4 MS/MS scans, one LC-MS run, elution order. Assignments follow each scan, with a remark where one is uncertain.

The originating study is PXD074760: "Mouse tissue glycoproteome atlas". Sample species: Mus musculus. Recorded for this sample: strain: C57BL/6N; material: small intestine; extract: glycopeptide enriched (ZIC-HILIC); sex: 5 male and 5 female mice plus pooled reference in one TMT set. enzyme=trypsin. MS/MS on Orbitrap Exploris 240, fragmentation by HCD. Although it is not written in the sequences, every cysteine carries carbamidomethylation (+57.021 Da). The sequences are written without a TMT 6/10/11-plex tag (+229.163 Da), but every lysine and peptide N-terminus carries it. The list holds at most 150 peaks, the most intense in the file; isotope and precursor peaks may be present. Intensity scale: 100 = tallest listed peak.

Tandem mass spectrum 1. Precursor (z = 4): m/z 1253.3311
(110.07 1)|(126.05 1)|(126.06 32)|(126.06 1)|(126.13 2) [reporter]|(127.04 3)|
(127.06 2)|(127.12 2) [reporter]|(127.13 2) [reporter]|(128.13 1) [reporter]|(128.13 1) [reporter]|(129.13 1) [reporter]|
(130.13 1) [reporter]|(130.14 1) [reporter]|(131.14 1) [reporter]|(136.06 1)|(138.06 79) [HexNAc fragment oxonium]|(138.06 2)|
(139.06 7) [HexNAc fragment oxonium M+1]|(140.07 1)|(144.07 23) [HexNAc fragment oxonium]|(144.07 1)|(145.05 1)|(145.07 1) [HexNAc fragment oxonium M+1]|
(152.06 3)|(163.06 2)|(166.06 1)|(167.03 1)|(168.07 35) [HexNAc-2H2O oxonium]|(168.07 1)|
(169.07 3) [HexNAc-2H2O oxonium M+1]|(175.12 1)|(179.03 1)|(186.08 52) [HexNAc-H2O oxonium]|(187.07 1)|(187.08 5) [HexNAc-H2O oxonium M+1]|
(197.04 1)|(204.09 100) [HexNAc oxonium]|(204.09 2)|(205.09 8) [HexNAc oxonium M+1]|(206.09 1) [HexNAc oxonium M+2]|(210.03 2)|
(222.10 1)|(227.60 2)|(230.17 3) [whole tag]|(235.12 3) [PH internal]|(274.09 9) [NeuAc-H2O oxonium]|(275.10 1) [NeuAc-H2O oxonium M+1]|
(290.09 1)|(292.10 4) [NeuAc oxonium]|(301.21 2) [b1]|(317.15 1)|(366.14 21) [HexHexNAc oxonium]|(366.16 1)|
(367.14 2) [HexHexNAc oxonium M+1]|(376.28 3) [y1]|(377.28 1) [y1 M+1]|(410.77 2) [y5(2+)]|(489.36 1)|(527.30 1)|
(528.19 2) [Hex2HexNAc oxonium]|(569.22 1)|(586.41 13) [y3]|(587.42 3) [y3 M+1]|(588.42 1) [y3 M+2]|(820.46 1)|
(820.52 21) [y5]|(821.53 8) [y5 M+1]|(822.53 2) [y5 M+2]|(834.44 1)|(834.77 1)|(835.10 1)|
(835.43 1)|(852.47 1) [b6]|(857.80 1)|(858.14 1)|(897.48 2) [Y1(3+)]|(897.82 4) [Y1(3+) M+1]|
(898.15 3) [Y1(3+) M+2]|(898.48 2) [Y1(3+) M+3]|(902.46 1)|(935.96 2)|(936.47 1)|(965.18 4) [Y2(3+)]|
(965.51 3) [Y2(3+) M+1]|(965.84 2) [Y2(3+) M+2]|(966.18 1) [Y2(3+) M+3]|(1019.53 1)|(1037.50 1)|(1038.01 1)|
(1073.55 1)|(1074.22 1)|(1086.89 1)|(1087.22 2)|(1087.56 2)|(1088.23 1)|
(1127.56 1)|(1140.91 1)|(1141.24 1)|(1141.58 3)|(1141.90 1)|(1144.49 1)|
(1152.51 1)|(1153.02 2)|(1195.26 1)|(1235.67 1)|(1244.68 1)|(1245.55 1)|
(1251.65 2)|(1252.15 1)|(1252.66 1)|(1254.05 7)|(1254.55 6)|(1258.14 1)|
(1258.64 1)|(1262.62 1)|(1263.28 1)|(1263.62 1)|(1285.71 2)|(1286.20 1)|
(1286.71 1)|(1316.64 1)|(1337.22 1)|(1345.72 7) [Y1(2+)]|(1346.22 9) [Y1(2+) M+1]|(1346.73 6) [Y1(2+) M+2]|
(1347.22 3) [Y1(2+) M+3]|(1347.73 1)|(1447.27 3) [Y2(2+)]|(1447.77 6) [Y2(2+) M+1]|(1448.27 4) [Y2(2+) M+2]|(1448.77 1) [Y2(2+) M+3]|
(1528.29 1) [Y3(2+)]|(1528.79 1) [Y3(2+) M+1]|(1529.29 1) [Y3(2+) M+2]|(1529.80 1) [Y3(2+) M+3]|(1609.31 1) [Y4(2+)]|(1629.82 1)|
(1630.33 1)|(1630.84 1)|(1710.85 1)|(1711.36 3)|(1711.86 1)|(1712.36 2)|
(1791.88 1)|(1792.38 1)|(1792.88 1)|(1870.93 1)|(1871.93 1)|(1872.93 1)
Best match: APEPVEIREN[Glycan:HexNAc7Hex5NeuAc1]STDPHPIK
Assignment confidence: fairly confident
Modified residues: an N-glycan of composition HexNAc7Hex5NeuAc1 on N10
Elemental formula: C201[13C]8H339N35[15N]2O102
Matched intensity: 77%

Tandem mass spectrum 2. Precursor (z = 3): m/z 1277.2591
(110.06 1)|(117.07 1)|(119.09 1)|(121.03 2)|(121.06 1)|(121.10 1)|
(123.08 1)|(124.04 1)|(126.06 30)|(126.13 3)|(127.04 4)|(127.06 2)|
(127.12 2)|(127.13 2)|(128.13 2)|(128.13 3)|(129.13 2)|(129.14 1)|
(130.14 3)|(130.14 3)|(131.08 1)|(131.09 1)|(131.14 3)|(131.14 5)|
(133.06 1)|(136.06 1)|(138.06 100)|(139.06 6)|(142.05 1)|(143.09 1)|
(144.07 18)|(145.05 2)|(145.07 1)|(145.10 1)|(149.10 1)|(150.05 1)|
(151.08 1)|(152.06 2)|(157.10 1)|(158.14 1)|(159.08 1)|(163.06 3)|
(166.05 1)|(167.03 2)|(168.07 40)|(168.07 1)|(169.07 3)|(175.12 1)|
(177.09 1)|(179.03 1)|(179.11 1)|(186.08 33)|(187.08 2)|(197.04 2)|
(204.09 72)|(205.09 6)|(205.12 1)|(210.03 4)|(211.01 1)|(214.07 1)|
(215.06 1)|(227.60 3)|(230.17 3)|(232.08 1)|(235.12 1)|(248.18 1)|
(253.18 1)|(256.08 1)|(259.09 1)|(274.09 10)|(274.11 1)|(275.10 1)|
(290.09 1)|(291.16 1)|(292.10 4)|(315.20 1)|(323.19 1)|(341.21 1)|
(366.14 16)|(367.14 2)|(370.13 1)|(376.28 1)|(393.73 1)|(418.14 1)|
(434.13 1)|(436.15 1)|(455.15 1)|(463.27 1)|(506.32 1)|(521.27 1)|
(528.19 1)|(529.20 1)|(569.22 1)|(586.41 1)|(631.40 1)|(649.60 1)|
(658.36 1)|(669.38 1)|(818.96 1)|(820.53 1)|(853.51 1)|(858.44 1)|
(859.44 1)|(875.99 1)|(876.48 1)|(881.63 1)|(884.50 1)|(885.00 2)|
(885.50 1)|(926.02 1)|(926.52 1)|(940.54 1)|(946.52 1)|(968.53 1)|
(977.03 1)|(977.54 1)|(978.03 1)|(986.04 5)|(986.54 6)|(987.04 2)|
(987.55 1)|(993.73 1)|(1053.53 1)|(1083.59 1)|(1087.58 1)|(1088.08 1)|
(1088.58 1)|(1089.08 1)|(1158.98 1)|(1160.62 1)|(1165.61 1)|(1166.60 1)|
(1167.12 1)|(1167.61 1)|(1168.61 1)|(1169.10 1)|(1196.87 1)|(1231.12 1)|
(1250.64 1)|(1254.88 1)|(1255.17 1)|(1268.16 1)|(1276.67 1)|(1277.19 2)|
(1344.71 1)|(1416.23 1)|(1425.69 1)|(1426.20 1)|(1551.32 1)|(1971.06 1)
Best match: none found

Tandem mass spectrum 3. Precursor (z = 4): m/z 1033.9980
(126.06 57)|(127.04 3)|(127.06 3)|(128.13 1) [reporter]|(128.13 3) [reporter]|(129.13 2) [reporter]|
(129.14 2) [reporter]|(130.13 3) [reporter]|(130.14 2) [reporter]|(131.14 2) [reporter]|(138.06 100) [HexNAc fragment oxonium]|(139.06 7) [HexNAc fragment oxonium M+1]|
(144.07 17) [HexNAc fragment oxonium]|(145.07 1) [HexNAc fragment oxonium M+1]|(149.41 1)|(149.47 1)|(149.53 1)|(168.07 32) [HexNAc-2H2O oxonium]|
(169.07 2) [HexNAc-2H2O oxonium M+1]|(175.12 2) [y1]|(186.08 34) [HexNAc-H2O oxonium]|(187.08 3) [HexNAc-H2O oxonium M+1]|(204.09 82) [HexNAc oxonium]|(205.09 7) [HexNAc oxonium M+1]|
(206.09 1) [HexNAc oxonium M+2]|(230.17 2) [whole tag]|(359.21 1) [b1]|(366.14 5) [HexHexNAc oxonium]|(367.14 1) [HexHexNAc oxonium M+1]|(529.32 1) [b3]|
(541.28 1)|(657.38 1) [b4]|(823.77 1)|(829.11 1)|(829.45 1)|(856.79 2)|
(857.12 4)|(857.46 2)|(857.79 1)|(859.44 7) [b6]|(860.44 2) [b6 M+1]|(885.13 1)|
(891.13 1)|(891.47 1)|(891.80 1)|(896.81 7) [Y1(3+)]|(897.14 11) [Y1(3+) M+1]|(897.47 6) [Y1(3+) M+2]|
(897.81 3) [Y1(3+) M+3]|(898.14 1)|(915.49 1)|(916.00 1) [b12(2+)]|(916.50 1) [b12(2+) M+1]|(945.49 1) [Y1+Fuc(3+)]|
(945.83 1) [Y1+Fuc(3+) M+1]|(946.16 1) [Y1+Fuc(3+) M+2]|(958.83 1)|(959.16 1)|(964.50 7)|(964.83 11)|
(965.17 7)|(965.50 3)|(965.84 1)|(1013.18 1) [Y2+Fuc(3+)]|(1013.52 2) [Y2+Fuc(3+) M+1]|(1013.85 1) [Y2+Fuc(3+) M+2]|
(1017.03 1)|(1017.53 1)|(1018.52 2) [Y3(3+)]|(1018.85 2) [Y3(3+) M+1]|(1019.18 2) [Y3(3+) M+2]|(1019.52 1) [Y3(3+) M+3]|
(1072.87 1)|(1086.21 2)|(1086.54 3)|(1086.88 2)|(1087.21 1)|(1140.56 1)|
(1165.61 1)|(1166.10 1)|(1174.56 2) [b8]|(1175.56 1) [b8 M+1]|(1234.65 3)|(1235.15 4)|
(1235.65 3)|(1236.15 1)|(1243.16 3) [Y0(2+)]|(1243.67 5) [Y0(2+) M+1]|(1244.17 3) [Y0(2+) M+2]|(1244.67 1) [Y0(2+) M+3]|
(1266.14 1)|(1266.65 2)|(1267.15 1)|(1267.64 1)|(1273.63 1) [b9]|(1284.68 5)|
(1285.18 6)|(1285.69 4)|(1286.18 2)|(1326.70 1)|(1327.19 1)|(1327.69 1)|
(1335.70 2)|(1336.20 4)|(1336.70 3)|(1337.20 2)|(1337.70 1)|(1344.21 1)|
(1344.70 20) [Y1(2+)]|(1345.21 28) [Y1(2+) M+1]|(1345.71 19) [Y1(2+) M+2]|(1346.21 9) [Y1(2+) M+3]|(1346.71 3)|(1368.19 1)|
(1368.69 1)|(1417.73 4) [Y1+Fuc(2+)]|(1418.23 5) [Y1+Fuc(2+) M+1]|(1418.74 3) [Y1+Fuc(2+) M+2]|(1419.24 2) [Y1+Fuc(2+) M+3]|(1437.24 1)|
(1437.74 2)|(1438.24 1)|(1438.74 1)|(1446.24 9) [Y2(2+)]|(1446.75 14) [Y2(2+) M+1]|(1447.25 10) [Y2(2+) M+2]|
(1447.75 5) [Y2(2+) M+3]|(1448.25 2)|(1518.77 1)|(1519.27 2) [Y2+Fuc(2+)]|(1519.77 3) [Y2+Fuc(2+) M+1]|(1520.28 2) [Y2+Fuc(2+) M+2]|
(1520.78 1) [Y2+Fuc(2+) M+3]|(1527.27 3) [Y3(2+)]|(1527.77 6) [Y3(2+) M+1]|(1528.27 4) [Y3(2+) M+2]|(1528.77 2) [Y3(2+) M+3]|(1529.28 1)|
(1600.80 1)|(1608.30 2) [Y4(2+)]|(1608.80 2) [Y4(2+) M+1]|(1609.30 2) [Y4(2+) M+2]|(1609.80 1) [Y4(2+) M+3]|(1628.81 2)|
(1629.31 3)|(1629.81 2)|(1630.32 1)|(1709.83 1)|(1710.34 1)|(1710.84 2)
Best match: EGLQSDWEVSKINGTHAR plus an N-glycan near 1648 Da; its composition is open
Assignment confidence: fairly confident

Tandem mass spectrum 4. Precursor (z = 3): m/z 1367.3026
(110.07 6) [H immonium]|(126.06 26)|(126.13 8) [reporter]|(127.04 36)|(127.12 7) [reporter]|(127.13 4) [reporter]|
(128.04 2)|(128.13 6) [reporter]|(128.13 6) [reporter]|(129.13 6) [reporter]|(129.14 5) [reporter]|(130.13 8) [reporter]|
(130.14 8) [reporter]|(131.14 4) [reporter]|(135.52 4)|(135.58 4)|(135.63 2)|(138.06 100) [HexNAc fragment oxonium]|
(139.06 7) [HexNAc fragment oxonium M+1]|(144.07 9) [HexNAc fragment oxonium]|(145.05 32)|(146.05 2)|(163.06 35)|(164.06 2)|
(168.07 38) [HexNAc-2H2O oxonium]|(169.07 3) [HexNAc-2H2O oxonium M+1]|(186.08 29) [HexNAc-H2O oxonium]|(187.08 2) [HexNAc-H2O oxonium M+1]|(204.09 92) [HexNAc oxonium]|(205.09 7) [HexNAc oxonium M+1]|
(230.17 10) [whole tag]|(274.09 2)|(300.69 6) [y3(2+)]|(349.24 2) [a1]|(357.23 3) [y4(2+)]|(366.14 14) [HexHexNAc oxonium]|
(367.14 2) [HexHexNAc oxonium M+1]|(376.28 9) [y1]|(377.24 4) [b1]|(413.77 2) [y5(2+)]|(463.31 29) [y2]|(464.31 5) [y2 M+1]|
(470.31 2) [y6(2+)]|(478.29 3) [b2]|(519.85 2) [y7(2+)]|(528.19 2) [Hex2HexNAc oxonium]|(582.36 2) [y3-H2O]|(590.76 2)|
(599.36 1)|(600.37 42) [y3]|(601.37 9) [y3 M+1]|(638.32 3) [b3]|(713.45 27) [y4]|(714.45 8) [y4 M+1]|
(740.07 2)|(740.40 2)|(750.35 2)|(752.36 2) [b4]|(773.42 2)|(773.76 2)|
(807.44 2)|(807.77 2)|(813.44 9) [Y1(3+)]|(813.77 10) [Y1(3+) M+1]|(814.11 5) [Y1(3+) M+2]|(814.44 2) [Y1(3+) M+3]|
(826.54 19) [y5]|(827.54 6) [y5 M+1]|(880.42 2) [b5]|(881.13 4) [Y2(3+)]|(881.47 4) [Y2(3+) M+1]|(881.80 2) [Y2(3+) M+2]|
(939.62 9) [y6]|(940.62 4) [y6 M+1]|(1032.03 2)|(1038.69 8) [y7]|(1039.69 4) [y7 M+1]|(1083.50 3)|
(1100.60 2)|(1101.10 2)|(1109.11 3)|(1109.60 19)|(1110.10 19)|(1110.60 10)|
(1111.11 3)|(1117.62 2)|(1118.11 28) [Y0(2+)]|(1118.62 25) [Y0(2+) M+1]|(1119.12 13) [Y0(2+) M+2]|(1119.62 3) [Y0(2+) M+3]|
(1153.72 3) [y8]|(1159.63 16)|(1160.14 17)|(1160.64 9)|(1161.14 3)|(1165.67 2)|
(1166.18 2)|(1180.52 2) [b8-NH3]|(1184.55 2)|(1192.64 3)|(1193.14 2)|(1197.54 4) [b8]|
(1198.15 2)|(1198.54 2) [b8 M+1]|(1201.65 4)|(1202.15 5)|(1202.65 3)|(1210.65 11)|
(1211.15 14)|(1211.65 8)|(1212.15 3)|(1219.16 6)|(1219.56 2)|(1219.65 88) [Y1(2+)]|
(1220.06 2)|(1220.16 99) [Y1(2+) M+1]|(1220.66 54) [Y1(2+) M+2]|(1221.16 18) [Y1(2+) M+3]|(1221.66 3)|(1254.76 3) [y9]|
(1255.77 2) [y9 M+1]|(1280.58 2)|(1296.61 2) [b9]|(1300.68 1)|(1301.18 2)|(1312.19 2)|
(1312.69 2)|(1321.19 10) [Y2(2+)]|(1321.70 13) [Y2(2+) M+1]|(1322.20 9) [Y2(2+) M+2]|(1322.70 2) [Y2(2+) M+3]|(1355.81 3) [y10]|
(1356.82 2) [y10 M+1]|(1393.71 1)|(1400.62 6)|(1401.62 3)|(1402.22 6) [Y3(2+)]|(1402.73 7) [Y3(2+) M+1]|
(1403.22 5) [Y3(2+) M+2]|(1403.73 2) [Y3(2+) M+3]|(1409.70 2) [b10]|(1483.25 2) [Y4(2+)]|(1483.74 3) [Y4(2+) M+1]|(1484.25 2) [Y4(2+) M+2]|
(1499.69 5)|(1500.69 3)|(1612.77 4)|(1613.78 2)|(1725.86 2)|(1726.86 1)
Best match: FTCNQTTDVIIIHSK, glycosylated (about 1865 Da of glycan, composition uncertain)
Assignment confidence: fairly confident